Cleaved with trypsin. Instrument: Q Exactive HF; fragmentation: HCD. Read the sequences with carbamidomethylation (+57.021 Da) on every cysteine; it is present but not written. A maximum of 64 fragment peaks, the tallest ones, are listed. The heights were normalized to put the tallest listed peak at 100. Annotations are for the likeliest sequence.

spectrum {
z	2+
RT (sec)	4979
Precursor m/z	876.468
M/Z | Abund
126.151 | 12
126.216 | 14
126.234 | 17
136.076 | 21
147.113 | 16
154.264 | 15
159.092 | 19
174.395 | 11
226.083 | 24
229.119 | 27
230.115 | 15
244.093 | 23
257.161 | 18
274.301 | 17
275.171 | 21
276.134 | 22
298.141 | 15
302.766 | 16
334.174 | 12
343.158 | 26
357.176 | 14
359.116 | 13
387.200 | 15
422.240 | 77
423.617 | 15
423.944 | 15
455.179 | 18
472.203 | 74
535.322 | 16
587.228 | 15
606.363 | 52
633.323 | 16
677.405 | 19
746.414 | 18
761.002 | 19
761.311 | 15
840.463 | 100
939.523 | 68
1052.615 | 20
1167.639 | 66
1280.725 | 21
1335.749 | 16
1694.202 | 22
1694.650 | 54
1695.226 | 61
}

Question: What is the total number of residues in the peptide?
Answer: 15 residues long.

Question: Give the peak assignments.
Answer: 147.11 is y1 +K, 275.17 is y2 +Q, 422.24 is y3 +F, 535.32 is y4 +I, 606.36 is y5 +A, 677.41 is y6 +A, 840.46 is y7 +Y, 939.52 is y8 +V, 1052.62 is y9 +L, 1167.64 is y10 +D, 1280.73 is y11 +L, 229.12 is b2 +LD, 343.16 is b3 +N, 472.20 is b4 +E, 257.16 is y2-H2O, 455.18 is b4-NH3, 226.08 is internal NE-H2O, 244.09 is internal NE, 276.13 is internal FQ, 334.17 is internal VYA, 357.18 is internal NEL, 136.08 is imm(Y)

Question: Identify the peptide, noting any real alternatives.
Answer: LDNELDLVYAAIFQK (99%)

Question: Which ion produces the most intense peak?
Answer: m/z 840.463 = y7; the last 7 residues (YAAIFQK), charge 1+.